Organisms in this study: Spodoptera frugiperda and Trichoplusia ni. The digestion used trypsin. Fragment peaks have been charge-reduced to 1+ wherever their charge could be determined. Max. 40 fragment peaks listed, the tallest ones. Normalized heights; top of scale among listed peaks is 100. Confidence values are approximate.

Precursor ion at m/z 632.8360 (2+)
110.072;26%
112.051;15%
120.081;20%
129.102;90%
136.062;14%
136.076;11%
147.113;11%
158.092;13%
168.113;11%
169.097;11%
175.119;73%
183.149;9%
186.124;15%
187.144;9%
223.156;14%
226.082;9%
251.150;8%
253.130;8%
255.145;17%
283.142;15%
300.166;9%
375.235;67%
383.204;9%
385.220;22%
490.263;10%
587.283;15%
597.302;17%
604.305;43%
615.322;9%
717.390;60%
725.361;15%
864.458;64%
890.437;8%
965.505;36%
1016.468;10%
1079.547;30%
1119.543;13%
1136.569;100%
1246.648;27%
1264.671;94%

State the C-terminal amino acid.
Arginine [R].

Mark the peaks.
m/z 175.119: y1
m/z 375.235: y3
m/z 490.263: y4
m/z 604.305: y5
m/z 717.390: y6
m/z 864.458: y7
m/z 965.505: y8
m/z 1079.547: y9
m/z 1136.569: y10
m/z 186.124: b2
m/z 300.166: b3
m/z 890.437: b8
m/z 158.092: y1-NH3
m/z 587.283: y5-NH3
m/z 1119.543: y10-NH3
m/z 168.113: b2-H2O
m/z 169.097: b2-NH3
m/z 283.142: b3-NH3
m/z 383.204: b4-H2O
m/z 1264.671: precursor
m/z 120.081: imm. F

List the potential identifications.
KGNTFINDSLR
Confidence in the match: confident

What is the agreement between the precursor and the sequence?
By calculation the m/z is 632.8359, which means an error of +0.2 ppm.

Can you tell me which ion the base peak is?
You are looking at y10 at m/z 1136.569, which corresponds to the last 10 residues (GNTFINDSLR), charge 1+.

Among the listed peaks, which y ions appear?
y1, y3, y4, y5, y6, y7, y8, y9 and y10.